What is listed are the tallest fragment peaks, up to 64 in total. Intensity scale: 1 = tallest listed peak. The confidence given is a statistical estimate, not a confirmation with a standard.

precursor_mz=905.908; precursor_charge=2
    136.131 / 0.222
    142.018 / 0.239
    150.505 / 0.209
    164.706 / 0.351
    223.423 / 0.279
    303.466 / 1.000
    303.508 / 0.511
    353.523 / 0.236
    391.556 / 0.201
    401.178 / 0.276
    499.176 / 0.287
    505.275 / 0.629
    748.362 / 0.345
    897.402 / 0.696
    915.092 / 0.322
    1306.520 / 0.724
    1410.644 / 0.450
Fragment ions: {"505.275": "y4", "748.362": "y7 +AGD", "1410.644": "y13", "401.178": "b3 +RED", "897.402": "p-NH3^2"}
Top hit: REDTTTETEAGDQTTR [0.60]; none of these [0.40]
Measured neutral mass: 1809.801 Da

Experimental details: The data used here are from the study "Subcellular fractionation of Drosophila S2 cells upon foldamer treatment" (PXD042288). Sample origin: Drosophila melanogaster. Conditions of this sample: material: cultured cells; medium: Schneider's Drosophila medium; time: 48 h. Protease used: trypsin. MS instrument: Q Exactive HF | fragmentation: HCD.